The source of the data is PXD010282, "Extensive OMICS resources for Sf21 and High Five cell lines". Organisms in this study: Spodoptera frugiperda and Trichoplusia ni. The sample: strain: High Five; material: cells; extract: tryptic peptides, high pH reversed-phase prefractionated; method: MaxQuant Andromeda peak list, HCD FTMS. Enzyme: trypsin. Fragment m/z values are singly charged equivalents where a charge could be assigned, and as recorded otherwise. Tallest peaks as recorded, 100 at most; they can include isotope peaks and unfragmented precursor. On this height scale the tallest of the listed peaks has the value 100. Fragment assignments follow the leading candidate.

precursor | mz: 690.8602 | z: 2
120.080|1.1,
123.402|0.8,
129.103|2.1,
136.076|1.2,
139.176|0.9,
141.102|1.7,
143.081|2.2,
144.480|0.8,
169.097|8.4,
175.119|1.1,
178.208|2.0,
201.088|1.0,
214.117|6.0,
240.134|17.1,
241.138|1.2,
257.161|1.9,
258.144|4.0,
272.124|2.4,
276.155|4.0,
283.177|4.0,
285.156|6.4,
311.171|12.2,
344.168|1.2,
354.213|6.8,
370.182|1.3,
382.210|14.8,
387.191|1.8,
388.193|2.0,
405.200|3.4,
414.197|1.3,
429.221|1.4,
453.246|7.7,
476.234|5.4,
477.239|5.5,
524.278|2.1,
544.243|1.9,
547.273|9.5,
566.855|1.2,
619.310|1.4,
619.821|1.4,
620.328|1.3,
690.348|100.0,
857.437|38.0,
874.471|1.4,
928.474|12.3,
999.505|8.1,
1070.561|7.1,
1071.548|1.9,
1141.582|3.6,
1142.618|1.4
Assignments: 276.155 = y2 +EK | 405.200 = y3 +E | 476.234 = y4 +A | 547.273 = y5 +A | 857.437 = y9 | 429.221 = y9++ | 928.474 = y10 +A | 999.505 = y11 +A | 1141.582 = y13 +AA | 619.821 = y14++ +P | 143.081 = b2 +AA | 240.134 = b3 +P | 311.171 = b4 +A | 382.210 = b5 +A | 453.246 = b6 +A | 524.278 = b7 +A | 129.103 = y1-H2O | 258.144 = y2-H2O | 387.191 = y3-H2O | 283.177 = a4 | 354.213 = a5 | 141.102 = AP-CO internal | 169.097 = AP internal | 201.088 = AE internal | 214.117 = AAA internal | 272.124 = AAE internal | 285.156 = AAAA internal | 241.138 = b3 13C | 620.328 = y14++ 13C
Possible identities:
  AAPAAAAPAAAAAEEK	confident
Elemental formula: C59H97N17O21 | Matched intensity: 58% | Taxon: Trichoplusia ni | Cleavage: one end was not made by the enzyme